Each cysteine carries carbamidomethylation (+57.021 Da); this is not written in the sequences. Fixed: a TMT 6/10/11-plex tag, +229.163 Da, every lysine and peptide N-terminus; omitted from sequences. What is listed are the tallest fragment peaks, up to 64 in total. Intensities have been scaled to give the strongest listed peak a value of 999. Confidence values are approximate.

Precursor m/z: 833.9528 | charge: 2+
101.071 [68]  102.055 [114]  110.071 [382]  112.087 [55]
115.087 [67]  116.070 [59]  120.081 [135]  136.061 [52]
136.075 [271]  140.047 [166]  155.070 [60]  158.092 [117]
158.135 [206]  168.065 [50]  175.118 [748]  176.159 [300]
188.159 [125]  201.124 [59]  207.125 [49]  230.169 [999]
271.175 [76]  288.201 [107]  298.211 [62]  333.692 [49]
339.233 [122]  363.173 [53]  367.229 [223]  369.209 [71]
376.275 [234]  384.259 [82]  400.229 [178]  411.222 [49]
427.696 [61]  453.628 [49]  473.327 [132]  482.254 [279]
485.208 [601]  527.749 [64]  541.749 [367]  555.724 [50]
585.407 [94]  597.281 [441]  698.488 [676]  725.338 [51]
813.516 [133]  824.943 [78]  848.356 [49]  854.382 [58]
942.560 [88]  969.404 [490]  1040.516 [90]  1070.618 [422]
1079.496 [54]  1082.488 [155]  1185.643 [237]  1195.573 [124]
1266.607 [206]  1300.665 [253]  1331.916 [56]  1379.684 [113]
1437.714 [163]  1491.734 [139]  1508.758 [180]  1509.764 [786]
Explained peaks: 175.118 is y1 +R, 288.201 is y2 +L, 585.407 is y5 +LAL, 698.488 is y6 +L, 813.516 is y7 +D, 942.560 is y8 +E, 1070.618 is y9 +Q, 1185.643 is y10 +D, 1300.665 is y11 +D, 367.229 is b1 +H, 482.254 is b2 +D, 597.281 is b3 +D, 725.338 is b4 +Q, 854.382 is b5 +E, 969.404 is b6 +D, 485.208 is b6²⁺, 1082.488 is b7 +L, 541.749 is b7²⁺, 1195.573 is b8 +L, 1266.607 is b9 +A, 1379.684 is b10 +L, 158.092 is y1-NH3, 271.175 is y2-NH3, 384.259 is y3-NH3, 339.233 is a1, 824.943 is parent-H2O²⁺, 298.211 is internal LLA, 101.071 is Imm-Q, 102.055 is Imm-E, 110.071 is Imm-H, 112.087 is Imm-R-NH3, 230.169 is cleaved tag
Hits: {"HDDQEDLLALLR": "99%"}
Mods: only the fixed ones
Elemental formula: C69[13C]4H120N19[15N]O24
Calculated monoisotopic mass: 1665.8889 Da
Cleavages seen: 11 of 11
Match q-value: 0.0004
Protein: procollagen-proline 4-dioxygenase (NEMVEDRAFT_v1g195205, A7T0N3)
Position in protein: 105-116

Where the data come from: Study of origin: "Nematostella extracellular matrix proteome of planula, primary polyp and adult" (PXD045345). Material from Nematostella vectensis was analysed. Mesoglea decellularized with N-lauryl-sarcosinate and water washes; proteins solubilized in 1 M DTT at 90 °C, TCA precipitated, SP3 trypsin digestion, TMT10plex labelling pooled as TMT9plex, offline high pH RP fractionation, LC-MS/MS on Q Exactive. Experimental condition: material: decellularized mesoglea (extracellular matrix). Protease: trypsin. The instrument used was Q Exactive.